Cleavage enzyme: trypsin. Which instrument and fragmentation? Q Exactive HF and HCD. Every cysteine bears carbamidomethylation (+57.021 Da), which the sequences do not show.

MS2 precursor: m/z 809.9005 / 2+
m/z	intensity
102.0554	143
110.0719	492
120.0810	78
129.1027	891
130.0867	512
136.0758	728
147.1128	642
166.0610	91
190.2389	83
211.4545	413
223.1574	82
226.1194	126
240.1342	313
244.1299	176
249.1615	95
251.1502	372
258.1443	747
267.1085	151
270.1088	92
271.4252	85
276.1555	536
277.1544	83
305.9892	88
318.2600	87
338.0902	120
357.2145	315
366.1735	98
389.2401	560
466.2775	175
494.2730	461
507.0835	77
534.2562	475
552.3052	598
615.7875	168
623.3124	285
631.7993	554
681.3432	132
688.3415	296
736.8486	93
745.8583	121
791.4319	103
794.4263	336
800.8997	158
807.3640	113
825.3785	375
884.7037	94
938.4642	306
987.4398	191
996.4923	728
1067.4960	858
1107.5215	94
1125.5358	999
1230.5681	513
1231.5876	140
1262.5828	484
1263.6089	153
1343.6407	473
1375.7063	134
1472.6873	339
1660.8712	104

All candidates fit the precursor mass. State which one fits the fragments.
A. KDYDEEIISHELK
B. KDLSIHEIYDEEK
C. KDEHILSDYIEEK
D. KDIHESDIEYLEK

D
Matched b and y ions stand at 9 for A, 11 for B, 12 for C and 25 for D.

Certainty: 0.99
Fragment annotation: 147.1128: y1, 276.1555: y2, 389.2401: y3, 552.3052: y4, 681.3432: y5, 794.4263: y6, 996.4923: y8, 1125.5358: y9, 1262.5828: y10, 631.7993: y10++, 688.3415: y11++, 745.8583: y12++, 244.1299: b2, 357.2145: b3, 494.2730: b4, 623.3124: b5, 825.3785: b7, 938.4642: b8, 1067.4960: b9, 534.2562: b9++, 1230.5681: b10, 615.7875: b10++, 1343.6407: b11, 1472.6873: b12, 736.8486: b12++, 129.1027: y1-H2O, 130.0867: y1-NH3, 258.1443: y2-H2O, 1107.5215: y9-H2O, 226.1194: b2-H2O, 807.3640: b7-H2O, 466.2775: a4, 800.8997: parent-H2O++, 223.1574: internal IH-CO, 249.1615: internal YL-CO, 251.1502: internal IH, 267.1085: internal HE, 277.1544: internal YL, 102.0554: Imm-E, 110.0719: Imm-H, 136.0758: Imm-Y